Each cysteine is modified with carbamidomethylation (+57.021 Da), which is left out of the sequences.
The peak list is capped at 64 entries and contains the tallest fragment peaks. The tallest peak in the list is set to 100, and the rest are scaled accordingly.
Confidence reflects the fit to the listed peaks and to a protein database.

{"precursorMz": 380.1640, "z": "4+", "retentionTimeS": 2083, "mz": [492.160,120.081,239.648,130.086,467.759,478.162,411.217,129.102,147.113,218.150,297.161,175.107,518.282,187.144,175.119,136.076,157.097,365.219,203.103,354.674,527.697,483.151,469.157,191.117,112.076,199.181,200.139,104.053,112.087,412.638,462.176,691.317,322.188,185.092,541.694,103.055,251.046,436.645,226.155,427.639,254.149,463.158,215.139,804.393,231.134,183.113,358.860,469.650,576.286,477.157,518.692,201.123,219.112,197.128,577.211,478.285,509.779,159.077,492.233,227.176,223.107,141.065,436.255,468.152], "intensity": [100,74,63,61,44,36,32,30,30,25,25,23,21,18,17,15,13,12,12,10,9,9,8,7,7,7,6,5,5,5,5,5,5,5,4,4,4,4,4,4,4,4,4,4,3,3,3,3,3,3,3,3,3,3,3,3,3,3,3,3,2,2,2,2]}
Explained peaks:
imm(F): 120.08
y1-NH3: 130.09
y1-H2O: 129.10
y1: 147.11
y2: 218.15
imm(Y): 136.08
y3: 365.22
y2-H2O: 200.14
imm(M): 104.05
y3++: 183.11
y2-NH3: 201.12
y4: 436.26
Top candidate: MSYYSSPEVAFAK + a potassium ion in place of a proton (+37.956 Da) (site open)
Reliability: low, 40%
Not ruled out: -
Precursor neutral mass: 1516.627 Da

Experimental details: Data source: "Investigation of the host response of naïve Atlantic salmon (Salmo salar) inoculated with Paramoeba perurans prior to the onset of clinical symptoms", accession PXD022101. The sample comes from Salmo salar. Experimental condition: material: blood serum. enzyme=trypsin. Recorded with HCD fragmentation (instrument: Q Exactive).